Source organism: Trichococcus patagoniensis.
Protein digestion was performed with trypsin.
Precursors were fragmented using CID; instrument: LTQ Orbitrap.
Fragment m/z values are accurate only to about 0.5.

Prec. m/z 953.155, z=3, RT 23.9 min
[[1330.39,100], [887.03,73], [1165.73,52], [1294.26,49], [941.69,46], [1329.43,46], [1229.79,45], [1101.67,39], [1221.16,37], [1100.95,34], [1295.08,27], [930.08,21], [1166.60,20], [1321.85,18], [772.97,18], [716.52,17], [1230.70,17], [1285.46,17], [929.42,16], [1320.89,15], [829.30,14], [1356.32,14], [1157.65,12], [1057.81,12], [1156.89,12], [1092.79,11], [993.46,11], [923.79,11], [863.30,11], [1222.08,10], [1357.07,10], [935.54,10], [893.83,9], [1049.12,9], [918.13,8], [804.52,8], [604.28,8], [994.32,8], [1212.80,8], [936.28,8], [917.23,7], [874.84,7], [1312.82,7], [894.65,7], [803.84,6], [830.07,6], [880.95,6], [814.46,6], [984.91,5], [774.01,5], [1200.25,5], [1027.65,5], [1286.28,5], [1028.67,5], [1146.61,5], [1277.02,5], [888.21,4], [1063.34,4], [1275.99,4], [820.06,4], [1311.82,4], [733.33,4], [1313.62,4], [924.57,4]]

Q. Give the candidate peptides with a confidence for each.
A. AQAEQESQQAEILRETQIAESNKQK
Confidence in the match: 99%
Alternatives: none found

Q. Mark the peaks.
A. y5 = 604.28 | y6 = 733.33 | y7 = 804.52 | y10 = 1146.61 | y12^2+ = 716.52 | y13^2+ = 772.97 | y14^2+ = 829.30 | y15^2+ = 893.83 | y17^2+ = 993.46 | y18^2+ = 1057.81 | y19^2+ = 1100.95 | y20^2+ = 1165.73 | y21^2+ = 1229.79 | y22^2+ = 1294.26 | y22^3+ = 863.30 | y23^2+ = 1329.43 | y23^3+ = 887.03 | b24^2+ = 1356.32 | y23-H2O^2+ = 1320.89 | y16^2+ or y24^3+ = 929.42

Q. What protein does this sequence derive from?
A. Flotillin (C8U37_10422, A0A2T5INH4), residues 230 to 254.